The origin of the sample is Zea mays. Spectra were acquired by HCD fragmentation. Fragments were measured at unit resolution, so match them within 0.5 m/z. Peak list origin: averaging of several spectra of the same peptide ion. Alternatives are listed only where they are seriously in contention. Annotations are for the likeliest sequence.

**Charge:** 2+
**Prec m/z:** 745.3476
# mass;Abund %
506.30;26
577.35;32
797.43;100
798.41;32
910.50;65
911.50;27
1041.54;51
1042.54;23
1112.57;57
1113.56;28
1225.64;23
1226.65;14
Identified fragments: y4 506.30, y5 577.35, y7 797.43, y7 13C 798.41, y8 910.50, y8 13C 911.50, y9 1041.54, y9 13C 1042.54, y10 1112.57, y10 13C 1113.56, y11 1225.64, y11 13C 1226.65
Matches:
  YTIAMLGYADEDK (confidence 0.99)
PTMs: none
Calculated mass: 1488.6806 Da
Residues whose order the peaks leave open: Y1-T2, G7-Y8, D10-K13